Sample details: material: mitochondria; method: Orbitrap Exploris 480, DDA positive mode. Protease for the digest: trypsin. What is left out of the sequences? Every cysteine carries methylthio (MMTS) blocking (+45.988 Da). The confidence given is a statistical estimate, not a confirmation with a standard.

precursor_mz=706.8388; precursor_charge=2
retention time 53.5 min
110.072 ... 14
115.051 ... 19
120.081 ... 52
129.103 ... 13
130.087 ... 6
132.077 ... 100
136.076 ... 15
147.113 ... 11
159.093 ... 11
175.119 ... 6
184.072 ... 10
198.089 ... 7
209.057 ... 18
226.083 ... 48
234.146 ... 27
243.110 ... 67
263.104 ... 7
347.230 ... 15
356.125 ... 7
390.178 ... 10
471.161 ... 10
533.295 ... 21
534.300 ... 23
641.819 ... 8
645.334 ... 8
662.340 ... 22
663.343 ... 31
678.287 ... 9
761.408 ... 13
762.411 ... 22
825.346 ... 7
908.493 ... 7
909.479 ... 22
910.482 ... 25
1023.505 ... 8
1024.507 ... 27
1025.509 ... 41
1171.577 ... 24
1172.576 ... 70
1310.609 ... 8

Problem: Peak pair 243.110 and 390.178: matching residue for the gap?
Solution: The distance between the peaks is 147.068, which fits the residue mass of phenylalanine (F), 147.068.

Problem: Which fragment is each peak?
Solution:
mz,ion
147.113,y1+
234.146,y2+
347.230,y3+
533.295,y5+
662.340,y6+
761.408,y7+
1023.505,y9+
243.110,b2+
390.178,b3+
129.103,y1-H2O+
130.087,y1-NH3+
226.083,b2-NH3+
120.081,imm F

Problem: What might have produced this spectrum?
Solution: {"NQFDFVEGEISK": "99%"}

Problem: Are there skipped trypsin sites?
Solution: Missed sites: 0.